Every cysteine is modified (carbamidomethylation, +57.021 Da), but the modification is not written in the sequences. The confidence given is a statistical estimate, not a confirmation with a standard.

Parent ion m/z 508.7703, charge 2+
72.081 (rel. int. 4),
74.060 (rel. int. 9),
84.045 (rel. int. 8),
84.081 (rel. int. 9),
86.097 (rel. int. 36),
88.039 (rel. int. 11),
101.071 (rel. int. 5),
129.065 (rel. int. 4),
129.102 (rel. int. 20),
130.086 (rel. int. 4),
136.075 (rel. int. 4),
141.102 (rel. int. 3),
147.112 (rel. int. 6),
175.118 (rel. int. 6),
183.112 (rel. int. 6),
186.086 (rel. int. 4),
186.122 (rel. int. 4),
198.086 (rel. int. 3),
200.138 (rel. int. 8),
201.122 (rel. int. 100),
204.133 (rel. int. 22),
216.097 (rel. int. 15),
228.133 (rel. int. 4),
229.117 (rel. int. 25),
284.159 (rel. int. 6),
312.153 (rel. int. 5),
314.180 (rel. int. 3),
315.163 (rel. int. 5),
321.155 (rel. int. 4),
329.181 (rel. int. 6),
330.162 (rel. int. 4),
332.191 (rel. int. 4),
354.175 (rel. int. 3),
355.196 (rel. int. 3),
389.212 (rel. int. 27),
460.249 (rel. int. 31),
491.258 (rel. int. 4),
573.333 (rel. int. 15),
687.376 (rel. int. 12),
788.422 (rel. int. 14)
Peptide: DLTNLAGQGK (confidence 99%)
Calculated monoisotopic mass: 1015.5298 Da | Precursor error: -3.7 ppm | Bonds covered: 8 of 9 | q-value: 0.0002 | Protein: Chaperone protein ClpB (clpB, A0A0K2GCG7) | Taxon: Nitrospira moscoviensis | Observed mass: 1015.526 Da
Assigned peaks:
imm. T: 74.060
imm. Q-NH3: 84.045
imm. K-NH3: 84.081
imm. L/I: 86.097
a1: 88.039
imm. Q: 101.071
internal AG: 129.065
y1-H2O: 129.102
y1-NH3: 130.086
y1: 147.112
internal GQ: 186.086
y2-H2O: 186.122
internal TN-H2O: 198.086
internal NL-CO: 200.138
a2: 201.122
y2: 204.133
internal TN: 216.097
internal NL: 228.133
b2: 229.117
b3-H2O: 312.153
y3-H2O: 314.180
y3-NH3: 315.163
internal LTN: 329.181
b3: 330.162
y3: 332.191
y4: 389.212
y5: 460.249
y6: 573.333
y7: 687.376
y8: 788.422

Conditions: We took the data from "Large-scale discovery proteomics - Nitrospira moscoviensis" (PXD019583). The specimen is from Nitrospira moscoviensis. Sample details: run type: fraction series; strain: M-1; genome: NZ_CP011801.1; material: cells; medium: NOB mineral salts medium with nitrite; setting: membrane bioreactor, steady state; extract: soluble protein fraction, high pH reversed-phase fractionated; fraction: high pH fraction 3. enzyme=trypsin. MS instrument: Q Exactive.